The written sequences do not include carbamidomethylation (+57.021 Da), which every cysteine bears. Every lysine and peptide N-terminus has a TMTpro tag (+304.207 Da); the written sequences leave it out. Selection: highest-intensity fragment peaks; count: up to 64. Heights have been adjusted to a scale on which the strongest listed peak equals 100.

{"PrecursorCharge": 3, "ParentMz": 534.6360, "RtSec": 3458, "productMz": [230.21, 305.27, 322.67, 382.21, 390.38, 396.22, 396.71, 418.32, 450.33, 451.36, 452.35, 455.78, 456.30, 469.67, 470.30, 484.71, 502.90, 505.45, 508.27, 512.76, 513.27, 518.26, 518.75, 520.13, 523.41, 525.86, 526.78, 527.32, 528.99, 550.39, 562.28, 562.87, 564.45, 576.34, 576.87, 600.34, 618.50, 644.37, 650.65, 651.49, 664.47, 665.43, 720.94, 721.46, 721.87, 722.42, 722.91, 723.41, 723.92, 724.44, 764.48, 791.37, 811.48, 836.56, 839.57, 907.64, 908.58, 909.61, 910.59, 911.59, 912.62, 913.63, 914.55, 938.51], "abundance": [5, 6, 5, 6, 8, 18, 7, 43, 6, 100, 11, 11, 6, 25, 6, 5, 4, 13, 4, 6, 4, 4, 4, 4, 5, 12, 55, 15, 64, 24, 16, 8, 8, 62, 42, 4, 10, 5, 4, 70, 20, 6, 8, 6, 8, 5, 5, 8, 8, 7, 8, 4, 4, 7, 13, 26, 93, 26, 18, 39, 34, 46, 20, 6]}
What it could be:
  HSDFFNVK (firm)
Precursor error: +0.2 ppm
Backbone bonds with an ion: 5 of 7
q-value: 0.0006
Protein match: Small ribosomal subunit protein uS2m (MRPS2, Q9Y399)
Residues: 69-76
Measured neutral mass: 1600.886 Da
Peaks accounted for:
m/z 451.36: y1
m/z 550.39: y2
m/z 664.47: y3
m/z 811.48: y4
m/z 644.37: b3
m/z 791.37: b4
m/z 396.22: b4^2
m/z 938.51: b5
m/z 469.67: b5^2
m/z 526.78: b6^2
m/z 576.34: b7^2
m/z 528.99: prec-18^3
m/z 452.35: y1 isotope
m/z 665.43: y3 isotope

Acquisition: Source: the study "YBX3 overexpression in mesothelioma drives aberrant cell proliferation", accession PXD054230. organism=Homo sapiens. Conditions of this sample: material: cultured cells; mixed conditions: mesothelioma patient-derived cell lines 7T, 8T, 13T and healthy primary control cells. The proteins were cleaved with trypsin. The measurements used Orbitrap Fusion Lumos as the mass spectrometer and CID for fragmentation. The fragment scans are low resolution (about ±0.5 m/z).